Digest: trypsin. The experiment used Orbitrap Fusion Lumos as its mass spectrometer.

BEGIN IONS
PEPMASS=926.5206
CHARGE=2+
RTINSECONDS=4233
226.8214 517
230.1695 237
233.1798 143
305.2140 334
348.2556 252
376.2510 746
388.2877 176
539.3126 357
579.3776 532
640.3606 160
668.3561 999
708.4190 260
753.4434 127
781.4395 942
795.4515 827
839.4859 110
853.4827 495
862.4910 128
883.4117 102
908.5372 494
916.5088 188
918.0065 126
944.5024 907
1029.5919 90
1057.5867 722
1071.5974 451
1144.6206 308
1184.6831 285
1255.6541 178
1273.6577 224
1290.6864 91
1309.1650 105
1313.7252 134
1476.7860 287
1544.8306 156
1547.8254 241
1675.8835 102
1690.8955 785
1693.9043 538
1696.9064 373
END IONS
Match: [+304.2071]-AYELYLSEK[+304.2071]Q (prob. 99%)
Modified residues: a TMTpro tag on the N-terminus and a TMTpro tag on K9
Molecular formula: C73[13C]14H136N14[15N]4O25
Monoisotopic mass: 1851.0275 Da
Precursor mass error: -0.5 ppm
Explained intensity: 73%
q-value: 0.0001
Precursor neutral mass: 1851.027 Da
Order not shown by the fragments: none
Peak labels: intact tag (305.2140), a1 (348.2556), b1 (376.2510), b2 (539.3126), y2 (579.3776), a3 (640.3606), b3 (668.3561), y3 (708.4190), a4 (753.4434), b4 (781.4395), y4 (795.4515), b9++ (853.4827), y5 (908.5372), a5 (916.5088), prec-NH3++ (918.0065), b5 (944.5024), a6 (1029.5919), b6 (1057.5867), y6 (1071.5974), b7 (1144.6206), y7 (1184.6831), b8-H2O (1255.6541), b8 (1273.6577), y8 (1313.7252), y9 (1476.7860)